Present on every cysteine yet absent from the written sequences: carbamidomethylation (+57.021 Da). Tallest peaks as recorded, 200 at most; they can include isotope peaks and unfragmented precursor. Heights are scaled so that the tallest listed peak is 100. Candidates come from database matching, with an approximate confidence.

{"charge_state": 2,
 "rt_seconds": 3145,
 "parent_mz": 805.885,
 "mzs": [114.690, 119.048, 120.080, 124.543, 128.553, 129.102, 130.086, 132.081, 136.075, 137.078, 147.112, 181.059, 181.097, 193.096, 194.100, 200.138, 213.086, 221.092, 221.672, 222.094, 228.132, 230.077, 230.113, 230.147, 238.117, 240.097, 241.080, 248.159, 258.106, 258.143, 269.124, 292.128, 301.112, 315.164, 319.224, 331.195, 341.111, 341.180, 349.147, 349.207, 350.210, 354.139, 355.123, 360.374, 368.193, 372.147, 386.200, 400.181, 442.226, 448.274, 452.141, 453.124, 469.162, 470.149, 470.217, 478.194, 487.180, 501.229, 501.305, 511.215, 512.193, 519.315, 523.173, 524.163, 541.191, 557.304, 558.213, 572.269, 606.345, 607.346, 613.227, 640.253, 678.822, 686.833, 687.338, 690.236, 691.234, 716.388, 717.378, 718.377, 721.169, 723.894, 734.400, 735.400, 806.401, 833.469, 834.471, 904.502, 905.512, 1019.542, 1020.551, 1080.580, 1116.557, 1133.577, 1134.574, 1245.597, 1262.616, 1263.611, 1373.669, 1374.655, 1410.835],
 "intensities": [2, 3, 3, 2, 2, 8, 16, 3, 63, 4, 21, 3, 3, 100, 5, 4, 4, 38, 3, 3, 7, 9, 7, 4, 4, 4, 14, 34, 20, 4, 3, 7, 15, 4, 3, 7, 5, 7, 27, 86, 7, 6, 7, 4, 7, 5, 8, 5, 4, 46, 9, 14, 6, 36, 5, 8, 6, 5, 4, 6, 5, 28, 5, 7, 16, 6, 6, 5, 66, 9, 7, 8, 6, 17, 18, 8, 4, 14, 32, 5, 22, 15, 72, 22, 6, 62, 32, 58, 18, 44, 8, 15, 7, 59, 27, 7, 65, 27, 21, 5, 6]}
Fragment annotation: 193.096 [a2+]; 349.207 [y3+]; 734.400 [y7+]; 606.345 [y6+]; 1262.616 [y12+]; 136.075 [imm. Y]; 833.469 [y8+]; 1133.577 [y11+]; 904.502 [y9+]; 448.274 [y4+]; 1019.542 [y10+]; 221.092 [b2+]; 248.159 [y2+]; 834.471 [y8+ iso1]; 717.378 [y7-NH3+]; 519.315 [y5+]; 1134.574 [y11+ iso1]; 349.147 [b3+]; 1263.611 [y12+ iso1]; 735.400 [y7+ iso1]; 147.112 [y1+]; 258.106 [int. QE]; 905.512 [y9+ iso1]; 687.338 [y13-NH3++]; 686.833 [y13-H2O++]; 130.086 [y1-NH3+]; 301.112 [int. NDA]; 716.388 [y7-H2O+]; 230.077 [int. ND]; 607.346 [y6+ iso1]; 1020.551 [y10+ iso1]; 129.102 [y1-H2O+]; 478.194 [b4+]; 690.236 [b6-NH3+]; 386.200 [int. AVQS]; 230.113 [int. QE-CO]; 292.128 [int. YQ]; 1245.597 [y12-NH3+]; 228.132 [int. VQ]; 1116.557 [y11-NH3+]; 331.195 [y3-H2O+]; 350.210 [y3+ iso1]; 354.139 [int. QEN-H2O]; 487.180 [int. QEND]; 718.377 [y7-NH3+ iso1]; 372.147 [int. QEN]; 400.181 [int. NDAV]; 194.100 [a2+ iso1]; 230.147 [y2-H2O+]; 691.234 [b6-NH3+ iso1]; 315.164 [int. VQS]; 258.143 [int. SAV]; 240.097 [int. QE-H2O]; 501.305 [y5-H2O+]; 200.138 [int. VQ-CO]; 137.078 [imm. Y iso1]; 222.094 [b2+ iso1]
Sequence: GYQENDAVQSAVTTK, probability 99%
Modifications: none | Formula: C67H107N19O27 | Calculated monoisotopic mass: 1609.7584 Da | Cleavages seen: 13 of 14 | Protein's organism: Mytilus edulis | Measured neutral mass: 1609.755 Da

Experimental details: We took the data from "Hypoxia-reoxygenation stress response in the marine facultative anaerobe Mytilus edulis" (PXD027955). The sample is from Mytilus edulis. Conditions of this sample: material: digestive gland mitochondria; extract: phosphoprotein enrichment; treatment: normoxic control. For digestion, trypsin was used. Run on Q Exactive.